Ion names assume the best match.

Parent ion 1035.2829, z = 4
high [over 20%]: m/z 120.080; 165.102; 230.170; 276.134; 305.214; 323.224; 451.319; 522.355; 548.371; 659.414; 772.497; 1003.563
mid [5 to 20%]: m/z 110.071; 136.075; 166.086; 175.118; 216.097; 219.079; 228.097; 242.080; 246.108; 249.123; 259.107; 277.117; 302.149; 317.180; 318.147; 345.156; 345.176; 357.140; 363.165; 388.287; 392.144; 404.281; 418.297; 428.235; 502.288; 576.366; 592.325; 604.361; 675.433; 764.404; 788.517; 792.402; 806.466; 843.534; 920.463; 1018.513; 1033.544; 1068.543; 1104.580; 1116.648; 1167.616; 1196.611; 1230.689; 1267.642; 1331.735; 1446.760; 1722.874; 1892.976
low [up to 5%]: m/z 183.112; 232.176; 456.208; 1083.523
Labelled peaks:
| m/z | ion |
|---|---|
| 110.07 | H immonium |
| 120.08 | F immonium |
| 136.08 | Y immonium |
| 216.10 | int QS |
| 219.08 | int M[+15.9949]A |
| 228.10 | int SSA-H2O |
| 246.11 | int SSA |
| 249.12 | int FE-CO |
| 259.11 | int FE-H2O |
| 277.12 | int FE |
| 305.21 | cleaved tag |
| 318.15 | int AVM[+15.9949] |
| 345.16 | int LC[+57.0215]A |
| 345.18 | int SSAV |
| 392.14 | int FED |
| 451.32 | y1 |
| 502.29 | y6++ |
| 522.36 | y2 |
| 659.41 | y3 |
| 772.50 | y4 |
| 843.53 | y5 |
| 1003.56 | y6 |
| 1116.65 | y7 |
| 1230.69 | y8 |
| 1331.74 | y9 |
| 1446.76 | y10 |
| 1722.87 | y12 |
| 1892.98 | y14 |
Candidates:
1) [+304.2071]-FQSSAVM[+15.9949]ALQEASEAYLVGLFEDTNLC[+57.0215]AIHAK[+304.2071], probability 0.90
Mods: a TMTpro tag on the N-terminus, oxidation on M7, carbamidomethylation on C27 and a TMTpro tag on K32; Chemical formula: C171[13C]14H291N41[15N]4O57S2; Error: -0.6 ppm; Cleavages seen: 12 of 31

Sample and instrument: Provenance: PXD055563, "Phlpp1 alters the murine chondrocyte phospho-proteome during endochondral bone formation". This one is from Mus musculus. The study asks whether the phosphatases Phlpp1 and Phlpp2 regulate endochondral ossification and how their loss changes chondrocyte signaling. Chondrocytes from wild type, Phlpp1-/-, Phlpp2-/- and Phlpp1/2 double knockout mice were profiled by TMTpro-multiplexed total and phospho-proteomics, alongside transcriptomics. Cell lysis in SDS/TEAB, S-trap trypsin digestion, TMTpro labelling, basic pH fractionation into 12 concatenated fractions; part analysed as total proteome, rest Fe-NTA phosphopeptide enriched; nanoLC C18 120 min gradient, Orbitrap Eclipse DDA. Sample details: material: chondrocytes; extract: total protein (unenriched); fraction: 11. Peptides were generated by digestion with trypsin.